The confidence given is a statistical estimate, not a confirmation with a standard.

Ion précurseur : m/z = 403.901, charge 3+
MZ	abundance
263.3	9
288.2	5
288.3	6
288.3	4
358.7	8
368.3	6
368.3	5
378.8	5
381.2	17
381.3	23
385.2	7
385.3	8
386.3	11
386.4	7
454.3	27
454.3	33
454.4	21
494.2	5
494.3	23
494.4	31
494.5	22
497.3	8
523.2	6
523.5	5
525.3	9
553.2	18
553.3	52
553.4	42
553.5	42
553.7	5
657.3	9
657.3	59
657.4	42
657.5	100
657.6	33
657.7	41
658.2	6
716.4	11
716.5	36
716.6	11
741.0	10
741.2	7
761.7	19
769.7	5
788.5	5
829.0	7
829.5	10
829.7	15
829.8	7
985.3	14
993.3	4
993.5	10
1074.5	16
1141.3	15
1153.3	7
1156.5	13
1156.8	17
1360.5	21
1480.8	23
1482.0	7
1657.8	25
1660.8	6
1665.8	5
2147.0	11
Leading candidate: DKPIVYIFSK, 0.90
Modified residues: none
Molecular formula: C59H92N12O15
Calculated mass: 1208.6805 Da
Intensity explained: 28%
Bonds covered: 4 of 9
Residues the ladder does not order: D1-I4, F8-K10
Annotated peaks: y3 381.3; y4 494.4; y5 657.5; y6^2 378.8; b4 454.3; b5 553.3; b6 716.5; b6^2 358.7; b7 829.7; b9-H2O^2 523.2

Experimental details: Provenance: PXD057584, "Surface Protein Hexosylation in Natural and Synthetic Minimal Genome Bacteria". Species in the dataset: Mycoplasmoides genitalium G37 and Mycoplasma mycoides subsp. capri str. GM12. The study tests whether the surface protein hexosylation system, which uses hexoses cleaved from exogenous oligosaccharides, is conserved in minimal-genome mycoplasmas, including the synthetic minimal bacterium JCVI-Syn3A. Membrane-enriched proteins were digested and analysed by LC-MS/MS to find hexosylated peptides and sites. Experimental condition: strain: JCVI-Syn3A; material: membrane-enriched cell fraction; genotype: synthetic minimal genome; medium: SP4 medium with 3 mg/mL maltose; time: stationary phase; extract: trypsin/Lys-C digest, C18 cleanup. The proteins underwent trypsin digestion. Spectra from LTQ Orbitrap Velos Pro. Fragment masses are of low resolution, good to about 0.5 m/z.